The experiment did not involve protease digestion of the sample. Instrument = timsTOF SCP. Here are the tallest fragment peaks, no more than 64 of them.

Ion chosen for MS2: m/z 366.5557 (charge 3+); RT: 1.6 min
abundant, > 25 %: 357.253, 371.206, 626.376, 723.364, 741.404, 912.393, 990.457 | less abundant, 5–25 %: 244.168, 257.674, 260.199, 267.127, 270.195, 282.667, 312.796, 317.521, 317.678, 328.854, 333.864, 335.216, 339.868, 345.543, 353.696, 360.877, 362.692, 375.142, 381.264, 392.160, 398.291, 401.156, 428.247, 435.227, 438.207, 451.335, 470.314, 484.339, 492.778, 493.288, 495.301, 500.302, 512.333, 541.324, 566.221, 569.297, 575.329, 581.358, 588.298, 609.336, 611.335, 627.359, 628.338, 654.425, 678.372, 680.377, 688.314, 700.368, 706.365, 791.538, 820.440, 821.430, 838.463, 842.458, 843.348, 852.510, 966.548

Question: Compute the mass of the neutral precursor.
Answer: (m/z − 1.00728) × 3 = 1096.645 Da.

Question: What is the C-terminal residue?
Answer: Leucine or isoleucine (L/I).

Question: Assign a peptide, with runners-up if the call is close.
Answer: RIKNNDPKL
Chance of being right: 0.99

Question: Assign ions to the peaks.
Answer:
- y2+, 260.199
- y3+, 357.253
- y6+, 700.368
- b2+, 270.195
- b3+, 398.291
- b4+, 512.333
- b5+, 626.376
- b6+, 741.404
- b6++, 371.206
- b7+, 838.463
- b8+, 966.548
- y5-NH3+, 569.297
- b3-NH3+, 381.264
- b4-NH3+, 495.301
- b6-NH3++, 362.692
- b7-H2O+, 820.440
- b7-NH3+, 821.430
- a4+, 484.339
- precursor-NH3+++, 360.877

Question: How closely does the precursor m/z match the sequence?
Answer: Expected m/z 366.5524; deviation +9.1 ppm.